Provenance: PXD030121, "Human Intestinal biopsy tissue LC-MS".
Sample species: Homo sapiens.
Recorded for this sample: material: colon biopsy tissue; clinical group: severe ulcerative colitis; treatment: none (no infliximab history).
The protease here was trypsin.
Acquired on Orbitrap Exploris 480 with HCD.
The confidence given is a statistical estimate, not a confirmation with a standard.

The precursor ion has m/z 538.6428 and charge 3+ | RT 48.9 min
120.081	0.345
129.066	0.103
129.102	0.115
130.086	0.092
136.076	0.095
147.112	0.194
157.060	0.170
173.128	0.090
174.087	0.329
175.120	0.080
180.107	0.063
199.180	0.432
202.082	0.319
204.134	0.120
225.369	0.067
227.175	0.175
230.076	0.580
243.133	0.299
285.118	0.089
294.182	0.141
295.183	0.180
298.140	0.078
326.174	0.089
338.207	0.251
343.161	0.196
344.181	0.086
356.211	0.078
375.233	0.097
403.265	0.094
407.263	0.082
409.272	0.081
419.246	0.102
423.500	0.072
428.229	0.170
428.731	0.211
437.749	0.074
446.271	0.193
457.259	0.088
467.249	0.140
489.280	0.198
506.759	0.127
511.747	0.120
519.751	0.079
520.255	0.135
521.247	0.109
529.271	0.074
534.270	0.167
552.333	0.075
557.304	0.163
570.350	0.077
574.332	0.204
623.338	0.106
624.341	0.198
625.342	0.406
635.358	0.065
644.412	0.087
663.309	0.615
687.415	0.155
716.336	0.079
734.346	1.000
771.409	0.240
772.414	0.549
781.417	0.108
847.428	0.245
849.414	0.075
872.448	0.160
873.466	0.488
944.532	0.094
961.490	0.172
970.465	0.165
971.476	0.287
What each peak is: 147.112 [y1], 204.134 [y2], 375.233 [y3], 446.271 [y4], 574.332 [y5], 687.415 [y6], 227.175 [b2], 356.211 [b3], 457.259 [b4], 570.350 [b5], 129.102 [y1-H2O], 130.086 [y1-NH3], 557.304 [y5-NH3], 338.207 [b3-H2O], 552.333 [b5-H2O], 199.180 [a2]
Assignment: IIETLTQQLQAK(+43.01)GK
Certainty: good, 90%
Error: -5.1 ppm
Share of listed intensity explained: 19%
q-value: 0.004
Protein match: Prefoldin subunit 2 (PFDN2, Q9UHV9)
Residues: 100-113
Protein's organism: Homo sapiens
Order not shown by the fragments: T6-Q8